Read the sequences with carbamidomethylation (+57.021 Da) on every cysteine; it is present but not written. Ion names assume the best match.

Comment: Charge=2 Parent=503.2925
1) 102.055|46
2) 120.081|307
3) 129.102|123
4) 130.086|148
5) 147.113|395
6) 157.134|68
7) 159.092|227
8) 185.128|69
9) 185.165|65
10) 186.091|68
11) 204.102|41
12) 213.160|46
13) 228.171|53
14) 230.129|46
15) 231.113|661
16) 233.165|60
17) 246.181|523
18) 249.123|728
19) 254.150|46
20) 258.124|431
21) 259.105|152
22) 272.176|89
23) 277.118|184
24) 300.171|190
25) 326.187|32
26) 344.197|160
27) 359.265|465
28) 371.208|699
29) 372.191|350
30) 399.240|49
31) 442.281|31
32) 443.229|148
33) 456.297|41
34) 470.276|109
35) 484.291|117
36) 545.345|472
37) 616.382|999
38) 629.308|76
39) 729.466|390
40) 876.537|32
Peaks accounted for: 147.113 y1; 246.181 y2; 359.265 y3; 545.345 y4; 616.382 y5; 729.466 y6; 876.537 y7; 277.118 b2; 129.102 y1-H2O; 130.086 y1-NH3; 228.171 y2-H2O; 259.105 b2-H2O; 372.191 b3-H2O; 443.229 b4-H2O; 629.308 b5-H2O; 102.055 a1; 249.123 a2; 157.134 int IA-CO; 185.128 int IA; 185.165 int LV-CO; 213.160 int LV; 230.129 int AW-CO; 258.124 int AW; 272.176 int WL-CO; 300.171 int WL; 371.208 int IAW; 399.240 int WLV; 470.276 int AWLV; 484.291 int IAWL; 120.081 imm(F); 159.092 imm(W)
Best candidate: EFIAWLVK (very high, 99%)
PTMs: none
Elemental formula: C51H76N10O11
Intensity explained: 87%
Bonds covered: 7 of 7
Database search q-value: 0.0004
Order taken from the database: none

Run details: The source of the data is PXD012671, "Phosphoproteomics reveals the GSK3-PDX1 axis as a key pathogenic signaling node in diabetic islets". Species in the dataset: Homo sapiens and Mus musculus. Cleaved with trypsin. Spectra from Q Exactive, fragmentation method HCD.